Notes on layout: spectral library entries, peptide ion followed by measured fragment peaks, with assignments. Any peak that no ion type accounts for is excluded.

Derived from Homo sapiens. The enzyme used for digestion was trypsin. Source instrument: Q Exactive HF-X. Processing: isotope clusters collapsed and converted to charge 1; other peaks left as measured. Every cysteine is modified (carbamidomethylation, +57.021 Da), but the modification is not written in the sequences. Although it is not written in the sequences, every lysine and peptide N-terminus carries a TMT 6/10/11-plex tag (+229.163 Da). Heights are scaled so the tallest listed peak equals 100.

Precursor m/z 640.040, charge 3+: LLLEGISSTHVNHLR
```
102.055 23 "imm. E"
110.072 94 "imm. H"
112.087 5 "imm. R-NH3"
158.093 9 "y1-NH3"
175.120 55 "y1"
209.140 7 "internal HV-CO"
211.120 4 "internal TH-CO"
230.171 77 "intact tag"
237.135 7 "internal HV"
239.115 6 "internal TH"
251.151 4 "internal HL"
252.110 12 "internal NH"
288.204 12 "y2"
315.260 15 "a1"
343.255 43 "b1"
351.179 8 "internal HVN"
365.194 6 "internal NHL"
408.237 8 "y3-NH3"
413.179 4 "internal SSTH"
425.263 13 "y3"
428.345 6 "a2"
456.340 68 "b2"
522.280 12 "y4-NH3"
539.307 46 "y4"
541.429 4 "a3"
569.424 57 "b3"
621.347 6 "y5-NH3"
638.375 46 "y5"
670.473 5 "a4"
698.467 48 "b4"
755.489 100 "b5"
758.408 5 "y6-NH3"
775.435 60 "y6"
840.579 8 "a6"
868.573 15 "b6"
876.484 19 "y7"
937.593 4 "b7-H2O"
955.607 9 "b7"
963.516 15 "y8"
1024.629 7 "b8-H2O"
1033.519 5 "y9-NH3"
1050.548 34 "y9"
1125.680 9 "b9-H2O"
1220.655 6 "y11"
1349.696 4 "y12"
```
ID confidence: 99%

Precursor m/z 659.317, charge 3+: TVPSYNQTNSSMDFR
```
101.071 9 "imm. Q"
112.087 5 "imm. R-NH3"
120.081 11 "imm. F"
136.076 82 "imm. Y"
158.093 10 "y1-NH3"
167.082 4 "internal PS-H2O"
175.119 41 "y1"
185.093 5 "internal PS"
230.171 100 "intact tag"
278.114 6 "internal YN"
303.224 12 "a1"
305.161 9 "y2-NH3"
322.188 95 "y2"
331.219 45 "b1"
402.293 12 "a2"
412.277 6 "b2-H2O"
430.287 74 "b2"
437.216 6 "y3"
568.257 5 "y4"
586.378 10 "a4"
596.362 19 "b4-H2O"
614.373 42 "b4"
655.289 7 "y5"
742.321 10 "y6"
749.442 12 "a5"
777.434 14 "b5"
839.338 4 "y7-NH3"
856.364 13 "y7"
891.480 7 "b6"
957.412 10 "y8"
```
ID confidence: 99%